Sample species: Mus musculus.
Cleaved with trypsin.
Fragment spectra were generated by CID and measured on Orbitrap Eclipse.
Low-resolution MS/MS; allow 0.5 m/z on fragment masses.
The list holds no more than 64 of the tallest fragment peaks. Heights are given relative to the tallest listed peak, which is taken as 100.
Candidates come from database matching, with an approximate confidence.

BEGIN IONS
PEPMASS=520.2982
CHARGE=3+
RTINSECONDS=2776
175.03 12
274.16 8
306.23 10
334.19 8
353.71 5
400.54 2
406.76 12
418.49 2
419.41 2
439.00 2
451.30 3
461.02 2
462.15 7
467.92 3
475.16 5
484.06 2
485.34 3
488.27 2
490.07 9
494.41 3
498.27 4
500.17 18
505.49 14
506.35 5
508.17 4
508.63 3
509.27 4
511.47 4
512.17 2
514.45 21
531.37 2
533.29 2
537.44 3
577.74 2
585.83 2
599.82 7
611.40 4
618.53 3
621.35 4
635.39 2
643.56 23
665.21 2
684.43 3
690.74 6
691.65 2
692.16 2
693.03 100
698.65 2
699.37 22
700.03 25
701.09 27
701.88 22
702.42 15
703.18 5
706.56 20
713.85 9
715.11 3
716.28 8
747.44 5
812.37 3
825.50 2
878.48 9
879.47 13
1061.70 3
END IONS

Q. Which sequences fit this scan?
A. [+304.2071]-RLC[+57.0215]TILHADR (prob. 0.99)

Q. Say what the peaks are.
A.
* 175.03 = y1
* 306.23 = y5²⁺
* 498.27 = y4
* 514.45 = p-H2O³⁺
* 531.37 = b6²⁺
* 599.82 = b7²⁺
* 611.40 = y5
* 635.39 = b8²⁺
* 693.03 = b9²⁺
* 706.56 = a3
* 825.50 = y7
* 1061.70 = b6

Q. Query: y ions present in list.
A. y1, y4, y5 and y7.

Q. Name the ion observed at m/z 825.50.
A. Peak at m/z 825.50, assigned y7: the last 7 residues (TILHADR), charge 1+.